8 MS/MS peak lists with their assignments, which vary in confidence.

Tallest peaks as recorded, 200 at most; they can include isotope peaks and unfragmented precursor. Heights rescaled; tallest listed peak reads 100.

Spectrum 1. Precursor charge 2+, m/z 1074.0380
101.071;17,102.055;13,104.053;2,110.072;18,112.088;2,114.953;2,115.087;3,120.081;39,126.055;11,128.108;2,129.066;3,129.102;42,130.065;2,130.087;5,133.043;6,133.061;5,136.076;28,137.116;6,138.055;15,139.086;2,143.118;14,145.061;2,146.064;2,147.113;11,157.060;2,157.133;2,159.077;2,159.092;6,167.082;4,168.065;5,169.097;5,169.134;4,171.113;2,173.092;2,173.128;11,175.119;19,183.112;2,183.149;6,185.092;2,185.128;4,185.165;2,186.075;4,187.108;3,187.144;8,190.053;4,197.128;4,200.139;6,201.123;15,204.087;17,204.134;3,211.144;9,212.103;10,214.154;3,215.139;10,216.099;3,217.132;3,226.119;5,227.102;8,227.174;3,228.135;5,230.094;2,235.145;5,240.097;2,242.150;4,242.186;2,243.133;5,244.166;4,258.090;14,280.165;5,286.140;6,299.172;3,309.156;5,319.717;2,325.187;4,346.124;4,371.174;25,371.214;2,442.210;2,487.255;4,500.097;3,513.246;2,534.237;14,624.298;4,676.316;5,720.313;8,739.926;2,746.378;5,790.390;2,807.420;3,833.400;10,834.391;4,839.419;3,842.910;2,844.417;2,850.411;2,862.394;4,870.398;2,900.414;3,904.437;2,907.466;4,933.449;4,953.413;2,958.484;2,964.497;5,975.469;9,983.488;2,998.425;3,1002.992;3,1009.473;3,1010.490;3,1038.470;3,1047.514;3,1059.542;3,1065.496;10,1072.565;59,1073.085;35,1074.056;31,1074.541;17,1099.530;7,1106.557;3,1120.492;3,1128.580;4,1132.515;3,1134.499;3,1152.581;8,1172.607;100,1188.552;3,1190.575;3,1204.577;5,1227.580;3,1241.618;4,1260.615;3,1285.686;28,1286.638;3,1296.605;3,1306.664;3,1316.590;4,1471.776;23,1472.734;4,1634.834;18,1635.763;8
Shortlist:
#1 AAPC(+57.02)IYWLPLTDSQFTQK(+8.01) - low
Neutral mass: 2146.061 Da
Labelled peaks: y6 746.38, y10 1172.61, y11 1285.69, y12 1471.78, y13 1634.83, y16++ 1002.99, b5 513.25, b6 676.32, b7 862.39, b8 975.47, b11 1286.64, y1-H2O 137.12, a2 115.09, a7 834.39, int(PC(+57.02)I) 371.17, int(APC(+57.02)I) 442.21, int(PC(+57.02)IY) 534.24, int(PC(+57.02)IYW) 720.31, int(PC(+57.02)IYWL) 833.40, imm(Q) 101.07, imm(F) 120.08, imm(C(cam)) 133.04, imm(Y) 136.08, imm(W) 159.09

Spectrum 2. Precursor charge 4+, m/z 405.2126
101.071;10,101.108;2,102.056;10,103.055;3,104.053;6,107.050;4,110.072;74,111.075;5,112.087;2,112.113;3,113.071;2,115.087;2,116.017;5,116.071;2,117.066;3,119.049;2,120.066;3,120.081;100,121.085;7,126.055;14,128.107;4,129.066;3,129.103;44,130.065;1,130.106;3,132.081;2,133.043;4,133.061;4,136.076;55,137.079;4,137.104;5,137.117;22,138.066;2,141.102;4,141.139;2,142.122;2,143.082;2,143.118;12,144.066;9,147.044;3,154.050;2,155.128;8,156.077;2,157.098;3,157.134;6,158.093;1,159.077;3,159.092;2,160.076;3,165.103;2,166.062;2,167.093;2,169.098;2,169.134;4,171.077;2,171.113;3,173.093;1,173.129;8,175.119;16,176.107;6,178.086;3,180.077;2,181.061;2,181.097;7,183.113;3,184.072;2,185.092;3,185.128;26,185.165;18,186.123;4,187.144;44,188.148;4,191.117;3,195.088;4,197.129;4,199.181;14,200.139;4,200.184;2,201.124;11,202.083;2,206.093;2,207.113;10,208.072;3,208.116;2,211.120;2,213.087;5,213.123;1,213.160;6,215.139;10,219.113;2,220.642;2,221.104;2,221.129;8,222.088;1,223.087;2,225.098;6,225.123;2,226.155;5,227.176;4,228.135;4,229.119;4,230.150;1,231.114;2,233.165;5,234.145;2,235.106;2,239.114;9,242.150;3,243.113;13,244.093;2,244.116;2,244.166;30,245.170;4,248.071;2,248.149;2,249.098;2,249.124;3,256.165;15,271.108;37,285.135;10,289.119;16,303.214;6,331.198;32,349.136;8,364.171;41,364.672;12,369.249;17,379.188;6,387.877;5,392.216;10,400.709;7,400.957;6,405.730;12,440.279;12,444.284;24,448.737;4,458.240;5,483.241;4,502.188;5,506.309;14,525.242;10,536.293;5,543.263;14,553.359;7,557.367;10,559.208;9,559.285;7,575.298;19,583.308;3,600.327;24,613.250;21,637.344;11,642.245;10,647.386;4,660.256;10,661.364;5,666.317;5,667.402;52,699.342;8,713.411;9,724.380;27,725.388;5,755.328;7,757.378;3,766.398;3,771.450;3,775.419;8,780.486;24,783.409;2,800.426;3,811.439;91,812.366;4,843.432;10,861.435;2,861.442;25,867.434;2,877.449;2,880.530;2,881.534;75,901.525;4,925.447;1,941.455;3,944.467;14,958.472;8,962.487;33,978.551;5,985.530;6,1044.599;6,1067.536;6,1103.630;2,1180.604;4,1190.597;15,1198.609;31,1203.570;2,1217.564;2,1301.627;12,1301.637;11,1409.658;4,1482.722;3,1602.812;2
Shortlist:
#1 K(+8.01)YQDITHSMHLAR(+10.01) - very high
Formula: C57[13C]12H110N16[15N]6O20S | Mass error: +0.1 ppm | Matched intensity: 22% | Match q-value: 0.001 | Neutral mass: 1616.821 Da
Labelled peaks: y1 185.13, y2 256.17, y3 369.25, y4 506.31, y5 637.34, y5+++ 213.12, y6 724.38, y7 861.44, y8 962.49, y10 1190.60, b4 543.26, y7-H2O 843.43, y8-H2O 944.47, y11-NH3 1301.63, precursor-H2O++++ 400.71, precursor-NH3++++ 400.96, imm(Q) 101.07, imm(M) 104.05, imm(H) 110.07, imm(Y) 136.08, imm(H) isotope 111.08, imm(Y) isotope 137.08, y6 isotope 725.39

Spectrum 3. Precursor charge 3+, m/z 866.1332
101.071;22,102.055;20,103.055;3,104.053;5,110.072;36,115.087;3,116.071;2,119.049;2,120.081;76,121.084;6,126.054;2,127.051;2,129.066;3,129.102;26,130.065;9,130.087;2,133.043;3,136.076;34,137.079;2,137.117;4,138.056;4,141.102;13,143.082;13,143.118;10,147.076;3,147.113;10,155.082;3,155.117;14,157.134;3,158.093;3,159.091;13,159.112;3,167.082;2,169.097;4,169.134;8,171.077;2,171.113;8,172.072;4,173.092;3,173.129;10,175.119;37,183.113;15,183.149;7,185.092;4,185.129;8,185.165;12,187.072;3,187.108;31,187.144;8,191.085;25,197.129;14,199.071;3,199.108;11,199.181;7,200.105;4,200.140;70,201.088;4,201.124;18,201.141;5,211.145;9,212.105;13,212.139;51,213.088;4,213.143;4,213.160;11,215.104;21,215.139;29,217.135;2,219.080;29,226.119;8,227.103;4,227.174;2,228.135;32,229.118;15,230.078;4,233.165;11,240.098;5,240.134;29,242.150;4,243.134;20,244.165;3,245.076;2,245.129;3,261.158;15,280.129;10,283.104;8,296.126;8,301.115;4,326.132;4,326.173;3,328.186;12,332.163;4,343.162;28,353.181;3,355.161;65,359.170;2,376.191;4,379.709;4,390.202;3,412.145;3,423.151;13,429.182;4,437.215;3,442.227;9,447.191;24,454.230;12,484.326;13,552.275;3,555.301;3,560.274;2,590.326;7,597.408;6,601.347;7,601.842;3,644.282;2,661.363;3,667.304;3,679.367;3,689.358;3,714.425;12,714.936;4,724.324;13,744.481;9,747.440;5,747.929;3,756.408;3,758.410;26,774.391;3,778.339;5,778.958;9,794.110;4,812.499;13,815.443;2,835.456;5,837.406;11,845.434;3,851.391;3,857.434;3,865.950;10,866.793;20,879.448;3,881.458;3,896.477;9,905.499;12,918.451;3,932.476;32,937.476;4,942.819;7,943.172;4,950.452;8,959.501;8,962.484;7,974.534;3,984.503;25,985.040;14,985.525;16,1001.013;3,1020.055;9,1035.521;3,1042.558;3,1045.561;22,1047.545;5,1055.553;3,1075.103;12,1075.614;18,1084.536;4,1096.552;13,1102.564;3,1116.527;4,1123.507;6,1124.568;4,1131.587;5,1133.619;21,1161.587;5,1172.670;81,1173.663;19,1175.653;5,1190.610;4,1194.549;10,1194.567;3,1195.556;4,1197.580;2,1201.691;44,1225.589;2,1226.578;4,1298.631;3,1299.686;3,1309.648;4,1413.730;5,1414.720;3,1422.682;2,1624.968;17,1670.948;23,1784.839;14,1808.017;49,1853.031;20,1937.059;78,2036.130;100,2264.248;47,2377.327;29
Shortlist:
#1 SMLDIVEHDLLRPQLPSVTYLR isolated at M+1 - low
Neutral mass: 2595.378 Da (M+1 peak)
Labelled peaks: y1 175.12, y14 1670.95, y15 1808.02, y16 1937.06, y17 2036.13, y18++ 1075.10, y19 2264.25, y20 2377.33, b2 219.08, b3 332.16, b4 447.19, b5 560.27, y1-NH3 158.09, b4-H2O 429.18, a2 191.09, int(DIV) 328.19, imm(Q) 101.07, imm(E) 102.06, imm(M) 104.05, imm(H) 110.07, imm(Y) 136.08, imm(Y) isotope 137.08, y18++ isotope 1075.61

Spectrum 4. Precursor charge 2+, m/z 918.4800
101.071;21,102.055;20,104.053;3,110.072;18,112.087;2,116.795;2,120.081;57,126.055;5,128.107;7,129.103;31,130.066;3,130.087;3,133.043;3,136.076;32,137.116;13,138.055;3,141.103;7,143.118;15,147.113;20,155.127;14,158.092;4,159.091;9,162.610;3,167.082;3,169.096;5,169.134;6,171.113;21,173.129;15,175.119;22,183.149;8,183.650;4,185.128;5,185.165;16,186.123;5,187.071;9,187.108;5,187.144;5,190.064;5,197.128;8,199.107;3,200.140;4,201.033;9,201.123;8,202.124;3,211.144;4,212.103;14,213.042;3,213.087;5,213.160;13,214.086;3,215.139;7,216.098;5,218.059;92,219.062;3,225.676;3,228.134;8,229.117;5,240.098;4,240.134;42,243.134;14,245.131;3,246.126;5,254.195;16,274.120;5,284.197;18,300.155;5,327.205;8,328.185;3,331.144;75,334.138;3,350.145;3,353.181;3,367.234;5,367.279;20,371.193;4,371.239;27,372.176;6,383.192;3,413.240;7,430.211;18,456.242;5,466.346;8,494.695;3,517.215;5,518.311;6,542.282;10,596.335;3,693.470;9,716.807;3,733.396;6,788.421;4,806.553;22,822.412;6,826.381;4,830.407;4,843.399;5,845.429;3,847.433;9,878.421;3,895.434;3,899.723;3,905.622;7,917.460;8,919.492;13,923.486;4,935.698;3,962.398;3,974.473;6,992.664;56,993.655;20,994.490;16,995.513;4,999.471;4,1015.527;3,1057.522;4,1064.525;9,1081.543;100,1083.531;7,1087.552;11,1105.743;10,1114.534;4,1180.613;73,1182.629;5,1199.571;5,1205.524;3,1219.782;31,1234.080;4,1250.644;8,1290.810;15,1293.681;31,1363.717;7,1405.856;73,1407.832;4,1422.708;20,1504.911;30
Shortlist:
#1 GLLEEIVSFNSQFPVR isolated at M+1 - high
Formula: C84H131N21O25 | Matched intensity: 28% | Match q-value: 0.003 | Neutral mass: 1834.945 Da (M+1 peak)
Labelled peaks: y1 175.12, y3 371.24, y4 518.31, y6 733.40, y7 847.43, y9 1081.54, y10 1180.61, y11 1293.68, b2 171.11, b3 284.20, b4 413.24, b5 542.28, y1-NH3 158.09, y7-NH3 830.41, y9-NH3 1064.53, a2 143.12, int(LEE) 372.18, imm(Q) 101.07, imm(E) 102.06, imm(R-NH3) 112.09, imm(F) 120.08

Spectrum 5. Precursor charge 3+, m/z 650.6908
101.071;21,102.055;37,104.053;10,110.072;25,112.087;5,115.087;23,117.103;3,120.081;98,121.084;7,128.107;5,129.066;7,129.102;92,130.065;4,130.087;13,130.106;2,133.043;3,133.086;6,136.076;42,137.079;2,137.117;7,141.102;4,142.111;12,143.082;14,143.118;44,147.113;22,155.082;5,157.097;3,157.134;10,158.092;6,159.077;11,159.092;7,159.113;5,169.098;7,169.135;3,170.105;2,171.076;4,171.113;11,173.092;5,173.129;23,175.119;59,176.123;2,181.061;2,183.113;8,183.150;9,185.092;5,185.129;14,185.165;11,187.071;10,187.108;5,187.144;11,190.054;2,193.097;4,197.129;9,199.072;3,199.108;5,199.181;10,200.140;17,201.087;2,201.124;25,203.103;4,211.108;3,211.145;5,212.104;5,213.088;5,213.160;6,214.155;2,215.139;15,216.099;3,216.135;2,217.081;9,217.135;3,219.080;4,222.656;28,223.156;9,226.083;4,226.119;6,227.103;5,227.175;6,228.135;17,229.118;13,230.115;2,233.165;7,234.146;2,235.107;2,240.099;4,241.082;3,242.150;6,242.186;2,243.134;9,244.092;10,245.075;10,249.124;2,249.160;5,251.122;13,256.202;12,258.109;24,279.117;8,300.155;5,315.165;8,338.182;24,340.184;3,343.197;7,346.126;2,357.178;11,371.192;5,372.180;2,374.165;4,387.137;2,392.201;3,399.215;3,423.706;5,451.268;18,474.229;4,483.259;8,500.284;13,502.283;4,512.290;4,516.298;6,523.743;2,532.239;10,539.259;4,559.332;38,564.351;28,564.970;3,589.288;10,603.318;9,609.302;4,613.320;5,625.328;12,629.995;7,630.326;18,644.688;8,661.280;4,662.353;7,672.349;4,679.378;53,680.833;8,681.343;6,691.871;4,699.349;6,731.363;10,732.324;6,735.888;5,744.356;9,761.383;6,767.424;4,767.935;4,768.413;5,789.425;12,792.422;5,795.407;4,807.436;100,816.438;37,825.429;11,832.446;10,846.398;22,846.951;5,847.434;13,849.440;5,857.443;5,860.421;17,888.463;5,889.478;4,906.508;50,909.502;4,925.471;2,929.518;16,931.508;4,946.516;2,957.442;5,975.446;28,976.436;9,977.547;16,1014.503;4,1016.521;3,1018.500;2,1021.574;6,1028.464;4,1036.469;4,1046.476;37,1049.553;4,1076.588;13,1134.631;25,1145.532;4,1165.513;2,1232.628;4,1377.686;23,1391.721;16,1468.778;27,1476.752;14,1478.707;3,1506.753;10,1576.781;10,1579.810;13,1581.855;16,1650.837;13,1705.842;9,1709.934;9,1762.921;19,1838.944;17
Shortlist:
#1 (+57.02)-LLNRFDLFLSDDRIR - moderate
Neutral mass: 1949.051 Da
Labelled peaks: y1 175.12, y3++ 222.66, y4 559.33, y6 761.38, y9 1134.63, y10++ 625.33, b1 171.11, b6 816.44, b7 929.52, b8 1076.59, b11 1391.72, b12 1506.75, b14++ 888.46, y1-NH3 158.09, y6-NH3 744.36, y7-NH3 857.44, y10-NH3 1232.63, y12-NH3++ 768.41, y13-NH3++ 825.43, y14-NH3 1762.92, a1 143.12, a2 256.20, precursor-H2O+++ 644.69, imm(R-NH3) 112.09, imm(F) 120.08, imm(F) isotope 121.08, y1 isotope 176.12, y3++ isotope 223.16

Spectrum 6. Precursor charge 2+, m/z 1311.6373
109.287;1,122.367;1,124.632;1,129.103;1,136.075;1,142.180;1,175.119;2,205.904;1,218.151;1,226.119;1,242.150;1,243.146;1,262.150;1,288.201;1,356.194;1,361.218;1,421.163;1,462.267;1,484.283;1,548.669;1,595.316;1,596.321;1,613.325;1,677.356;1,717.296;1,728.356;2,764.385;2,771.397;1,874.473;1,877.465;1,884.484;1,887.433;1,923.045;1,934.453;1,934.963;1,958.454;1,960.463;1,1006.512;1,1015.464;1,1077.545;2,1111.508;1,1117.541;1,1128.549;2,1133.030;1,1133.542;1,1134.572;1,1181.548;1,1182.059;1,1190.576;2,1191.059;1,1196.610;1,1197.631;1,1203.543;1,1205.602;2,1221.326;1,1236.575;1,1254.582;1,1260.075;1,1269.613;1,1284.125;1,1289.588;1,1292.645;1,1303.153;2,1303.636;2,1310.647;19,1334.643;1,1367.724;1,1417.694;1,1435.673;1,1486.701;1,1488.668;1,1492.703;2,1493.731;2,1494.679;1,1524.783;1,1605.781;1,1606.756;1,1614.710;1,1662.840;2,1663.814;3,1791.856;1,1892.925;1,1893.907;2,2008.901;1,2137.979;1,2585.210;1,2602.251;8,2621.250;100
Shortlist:
#1 LQNKEDTEGLGTEAQELSSQTVSR isolated at M+2 - high
Formula: C106H178N32O45 | Matched intensity: 13% | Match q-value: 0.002 | Neutral mass: 2621.260 Da (M+2 peak)
Labelled peaks: y1 175.12, y2 262.15, y3 361.22, y4 462.27, y6 677.36, y7 764.39, y8 877.47, y9 1006.51, y10 1134.57, y11 1205.60, y12 1334.64, y16 1662.84, y17 1791.86, y18 1892.93, b2 242.15, b3 356.19, b4 484.28, b5 613.33, b6 728.36, b8 958.45, b9 1015.46, b10 1128.55, b14 1486.70, y10-NH3 1117.54, y13-H2O 1417.69, y17-H2O++ 887.43, y22-NH3++ 1181.55, b5-H2O 595.32, b5-H2O isotope 596.32, y22-NH3++ isotope 1182.06

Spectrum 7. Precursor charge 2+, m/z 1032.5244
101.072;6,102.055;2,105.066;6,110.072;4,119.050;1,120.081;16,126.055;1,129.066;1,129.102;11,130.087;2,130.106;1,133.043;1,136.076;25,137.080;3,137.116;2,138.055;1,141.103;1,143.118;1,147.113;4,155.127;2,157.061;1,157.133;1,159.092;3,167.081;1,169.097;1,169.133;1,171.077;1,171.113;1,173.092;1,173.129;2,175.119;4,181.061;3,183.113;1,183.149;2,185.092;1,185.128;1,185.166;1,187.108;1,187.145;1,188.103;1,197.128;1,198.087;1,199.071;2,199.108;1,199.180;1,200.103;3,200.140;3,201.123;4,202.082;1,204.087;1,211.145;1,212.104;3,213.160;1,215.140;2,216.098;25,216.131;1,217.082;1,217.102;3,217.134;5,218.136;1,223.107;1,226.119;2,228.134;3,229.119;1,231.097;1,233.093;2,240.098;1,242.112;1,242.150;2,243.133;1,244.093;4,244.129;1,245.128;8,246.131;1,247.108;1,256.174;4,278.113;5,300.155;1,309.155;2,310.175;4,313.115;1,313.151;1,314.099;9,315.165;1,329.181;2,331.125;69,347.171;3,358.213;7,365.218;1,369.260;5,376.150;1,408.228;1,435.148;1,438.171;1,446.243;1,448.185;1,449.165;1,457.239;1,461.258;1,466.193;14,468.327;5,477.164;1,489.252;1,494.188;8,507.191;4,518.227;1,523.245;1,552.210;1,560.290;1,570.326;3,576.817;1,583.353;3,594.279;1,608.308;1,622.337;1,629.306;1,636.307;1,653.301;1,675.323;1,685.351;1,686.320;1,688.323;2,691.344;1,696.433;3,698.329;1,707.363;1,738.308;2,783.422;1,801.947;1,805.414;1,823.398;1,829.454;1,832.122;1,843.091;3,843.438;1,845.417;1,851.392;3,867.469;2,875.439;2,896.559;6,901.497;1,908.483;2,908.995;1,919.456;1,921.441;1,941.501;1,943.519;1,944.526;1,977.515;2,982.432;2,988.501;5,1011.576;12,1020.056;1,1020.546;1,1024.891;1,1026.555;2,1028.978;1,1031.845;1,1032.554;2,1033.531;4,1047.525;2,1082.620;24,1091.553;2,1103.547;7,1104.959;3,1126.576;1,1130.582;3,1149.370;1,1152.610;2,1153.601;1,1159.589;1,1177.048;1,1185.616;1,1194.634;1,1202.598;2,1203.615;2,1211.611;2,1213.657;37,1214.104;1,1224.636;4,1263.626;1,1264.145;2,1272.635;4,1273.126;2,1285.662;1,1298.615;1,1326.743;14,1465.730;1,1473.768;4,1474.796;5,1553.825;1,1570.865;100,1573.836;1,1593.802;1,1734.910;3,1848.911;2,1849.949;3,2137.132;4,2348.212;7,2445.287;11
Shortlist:
#1 SQDYPFLMADSLLDVLTK(+8.01) - very high
Formula: C87[13C]6H146N18[15N]2O30S | Mass error: -1.6 ppm | Matched intensity: 64% | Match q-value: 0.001 | Neutral mass: 2063.034 Da
Labelled peaks: y1 155.13, y2 256.17, y3 369.26, y4 468.33, y5 583.35, y6 696.43, y8 896.56, y9 1011.58, y10 1082.62, y11 1213.66, y12 1326.74, y14 1570.87, y15++ 867.47, b2 216.10, b3 331.13, b4 494.19, b6 738.31, b7 851.39, b8 982.43, y1-H2O 137.12, y14-NH3 1553.83, b2-H2O 198.09, b2-NH3 199.07, b3-H2O 313.12, b3-NH3 314.10, b4-NH3 477.16, a2 188.10, a4 466.19, a7 823.40, int(SL-CO) 173.13, int(SL-H2O) 183.11, int(VL-CO) 185.17, int(LT-CO) 187.15, int(LT-H2O) 197.13, int(SL) 201.12, int(VL) 213.16, int(LT) 215.14, int(PF-CO) 217.13, int(LD) 229.12, int(QD) 244.09, int(PF) 245.13, int(PFL) 358.21, int(DYP) 376.15, int(PFLM) 489.25, int(PFLMA) 560.29, imm(Q) 101.07, imm(F) 120.08, imm(Y) 136.08, imm(Y) isotope 137.08, b2 isotope 217.10, int(PF-CO) isotope 218.14, int(PF) isotope 246.13

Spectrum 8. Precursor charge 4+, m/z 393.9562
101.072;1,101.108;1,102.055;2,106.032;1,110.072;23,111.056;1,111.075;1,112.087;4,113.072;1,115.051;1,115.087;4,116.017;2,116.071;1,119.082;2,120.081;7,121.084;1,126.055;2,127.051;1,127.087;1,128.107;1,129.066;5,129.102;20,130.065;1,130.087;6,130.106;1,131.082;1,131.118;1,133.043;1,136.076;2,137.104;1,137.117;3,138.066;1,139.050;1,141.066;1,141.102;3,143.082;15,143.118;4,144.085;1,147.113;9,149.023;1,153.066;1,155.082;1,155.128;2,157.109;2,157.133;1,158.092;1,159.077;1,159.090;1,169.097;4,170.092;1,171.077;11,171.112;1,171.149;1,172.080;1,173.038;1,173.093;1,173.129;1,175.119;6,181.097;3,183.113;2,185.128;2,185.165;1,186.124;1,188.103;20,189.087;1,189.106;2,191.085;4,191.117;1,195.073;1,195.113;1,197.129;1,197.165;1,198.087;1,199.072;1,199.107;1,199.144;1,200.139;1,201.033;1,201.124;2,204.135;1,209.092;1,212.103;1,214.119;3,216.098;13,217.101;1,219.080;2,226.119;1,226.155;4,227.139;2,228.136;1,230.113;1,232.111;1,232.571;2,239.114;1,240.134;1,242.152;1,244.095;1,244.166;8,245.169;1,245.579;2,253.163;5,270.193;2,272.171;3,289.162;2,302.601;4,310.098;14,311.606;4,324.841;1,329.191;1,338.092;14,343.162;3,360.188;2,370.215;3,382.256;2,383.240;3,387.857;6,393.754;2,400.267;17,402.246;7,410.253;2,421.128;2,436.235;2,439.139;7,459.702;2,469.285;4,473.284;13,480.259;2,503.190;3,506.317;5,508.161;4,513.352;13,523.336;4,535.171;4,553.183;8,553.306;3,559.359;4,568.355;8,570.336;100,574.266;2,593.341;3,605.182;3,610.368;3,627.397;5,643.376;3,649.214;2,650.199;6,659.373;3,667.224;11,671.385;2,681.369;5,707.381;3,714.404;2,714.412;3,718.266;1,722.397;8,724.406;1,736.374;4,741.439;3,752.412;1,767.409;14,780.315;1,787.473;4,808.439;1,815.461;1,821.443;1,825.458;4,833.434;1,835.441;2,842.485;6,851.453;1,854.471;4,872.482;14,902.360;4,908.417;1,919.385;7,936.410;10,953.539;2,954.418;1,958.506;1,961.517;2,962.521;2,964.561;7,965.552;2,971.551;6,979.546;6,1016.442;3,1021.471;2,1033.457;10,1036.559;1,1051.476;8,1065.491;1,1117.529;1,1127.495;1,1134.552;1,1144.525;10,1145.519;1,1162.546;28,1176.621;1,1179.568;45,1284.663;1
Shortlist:
#1 VNEC(+57.02)VVGTAHANR(+10.01)K(+8.01) - high
Formula: C51[13C]12H107N17[15N]6O21S | Mass error: -0.0 ppm | Matched intensity: 9% | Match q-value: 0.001 | Neutral mass: 1571.796 Da
Labelled peaks: y1 155.13, y4 506.32, y5 643.38, y6 714.41, y7 815.46, y8 872.48, y9 971.55, b2 214.12, b3 343.16, b4 503.19, y1-H2O 137.12, y8-H2O 854.47, y9-H2O 953.54, a2 186.12, imm(E) 102.06, imm(H) 110.07, imm(C(cam)) 133.04, imm(H) isotope 111.08

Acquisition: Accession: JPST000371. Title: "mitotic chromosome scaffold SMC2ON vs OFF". organism=Gallus gallus. Proteins were digested with trypsin. The instrument was LTQ Orbitrap Velos.